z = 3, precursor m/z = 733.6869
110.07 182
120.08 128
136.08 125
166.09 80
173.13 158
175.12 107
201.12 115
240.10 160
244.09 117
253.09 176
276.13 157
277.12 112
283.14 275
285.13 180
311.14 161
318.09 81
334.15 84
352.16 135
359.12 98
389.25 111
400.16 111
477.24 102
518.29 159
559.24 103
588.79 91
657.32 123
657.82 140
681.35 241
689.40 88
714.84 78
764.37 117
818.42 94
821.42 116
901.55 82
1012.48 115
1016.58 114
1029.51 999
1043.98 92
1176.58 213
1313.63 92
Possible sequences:
#1 LSDDQIVN(deam)HFPNHYELTR	0.99
Mods: deamidation on N8 | Formula: C97H143N27O32 | Calculated monoisotopic mass: 2198.0392 Da | Precursor error: -0.2 ppm | Intensity explained: 73% | Source protein: Polyglutamylase complex subunit TTLL1 (TTLL1, O95922) | Organism: Homo sapiens
Fragment matches:
175.12  y1
389.25  y3
518.29  y4
681.35  y5
818.42  y6
1029.51  y8
1176.58  y9
588.79  y9²⁺
1313.63  y10
657.32  y10²⁺
714.84  y11²⁺
764.37  y12²⁺
201.12  b2
559.24  b5
1012.48  y8-NH3
173.13  a2
244.09  int(DQ)
253.09  int(N(deam)H)
285.13  int(HF)
318.09  int(SDD)
352.16  int(VN(deam)H)
359.12  int(DDQ)
400.16  int(N(deam)HF)
110.07  H immonium
120.08  F immonium
136.08  Y immonium
657.82  y10²⁺+i

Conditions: The sample was prepared from Homo sapiens. The proteins were cleaved with trypsin. Fragmentation | HCD.